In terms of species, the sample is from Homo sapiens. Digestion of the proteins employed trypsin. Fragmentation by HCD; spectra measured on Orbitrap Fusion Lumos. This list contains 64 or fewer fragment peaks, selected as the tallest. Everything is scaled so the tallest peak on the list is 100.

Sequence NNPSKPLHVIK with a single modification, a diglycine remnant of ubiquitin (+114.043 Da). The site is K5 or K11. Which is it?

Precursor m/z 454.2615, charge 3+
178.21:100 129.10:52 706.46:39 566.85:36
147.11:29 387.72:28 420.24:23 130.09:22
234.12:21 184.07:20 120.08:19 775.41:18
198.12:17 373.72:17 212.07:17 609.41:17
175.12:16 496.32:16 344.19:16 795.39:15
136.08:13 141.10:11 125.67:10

The signal assigned to y1 at 147.11, y5 at 609.41 and y6 at 706.46 is compatible with K5 and not with K11. The modification resides on K5; written in full, NNPSK(gg)PLHVIK.

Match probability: 99%
Peak identities: 129.10 (y1-H2O); 130.09 (y1-NH3); 147.11 (y1); 212.07 (b2-NH3); 496.32 (y4); 566.85 (y9^2); 609.41 (y5); 706.46 (y6)